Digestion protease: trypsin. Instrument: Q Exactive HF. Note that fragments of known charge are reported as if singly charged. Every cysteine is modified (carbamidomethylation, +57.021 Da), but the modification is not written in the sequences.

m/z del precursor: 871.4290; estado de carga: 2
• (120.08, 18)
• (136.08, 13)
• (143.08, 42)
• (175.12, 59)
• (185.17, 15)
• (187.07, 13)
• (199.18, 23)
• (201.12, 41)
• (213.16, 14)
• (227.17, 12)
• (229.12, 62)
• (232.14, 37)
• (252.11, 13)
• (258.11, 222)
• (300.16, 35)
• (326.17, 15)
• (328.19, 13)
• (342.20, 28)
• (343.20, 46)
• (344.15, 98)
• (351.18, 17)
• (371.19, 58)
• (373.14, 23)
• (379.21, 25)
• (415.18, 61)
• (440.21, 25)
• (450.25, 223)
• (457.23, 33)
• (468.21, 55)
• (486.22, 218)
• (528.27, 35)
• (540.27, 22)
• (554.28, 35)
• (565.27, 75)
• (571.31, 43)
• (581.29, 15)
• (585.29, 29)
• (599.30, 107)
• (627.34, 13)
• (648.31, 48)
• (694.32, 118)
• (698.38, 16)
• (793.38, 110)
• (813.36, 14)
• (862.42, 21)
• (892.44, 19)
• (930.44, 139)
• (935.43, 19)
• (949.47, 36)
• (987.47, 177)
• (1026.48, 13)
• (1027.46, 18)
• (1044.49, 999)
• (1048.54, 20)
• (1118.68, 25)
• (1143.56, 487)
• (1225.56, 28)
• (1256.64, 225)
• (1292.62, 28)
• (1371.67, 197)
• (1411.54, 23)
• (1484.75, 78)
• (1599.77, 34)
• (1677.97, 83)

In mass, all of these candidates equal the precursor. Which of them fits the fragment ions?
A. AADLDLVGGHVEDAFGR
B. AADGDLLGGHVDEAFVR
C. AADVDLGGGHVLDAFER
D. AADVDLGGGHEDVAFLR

Pick A, AADLDLVGGHVEDAFGR. Matches (b and y ions) = 24 for A, 5 for B, 6 for C and 6 for D.

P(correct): 0.99
Annotation: imm(F) (120.08), b2 (143.08), y1 (175.12), int LV-CO (185.17), int AD (187.07), int DL-CO (201.12), int LV (213.16), int DL (229.12), y2 (232.14), int GGH (252.11), b3 (258.11), int ADL (300.16), int DLV (328.19), int LDL (342.20), a4 (343.20), int DLD (344.15), int VGGH (351.18), b4 (371.19), y3 (379.21), int ADLD (415.18), y4 (450.25), int DLDL (457.23), b5-H2O (468.21), b5 (486.22), y5 (565.27), a6 (571.31), b6-H2O (581.29), b6 (599.30), y6 (694.32), b7 (698.38), y7 (793.38), precursor-H2O++ (862.42), y8 (930.44), b10 (949.47), y9 (987.47), y10-H2O (1026.48), y10-NH3 (1027.46), y10 (1044.49), b11 (1048.54), y11 (1143.56), y12 (1256.64), b13 (1292.62), y13 (1371.67), y14 (1484.75), y15 (1599.77)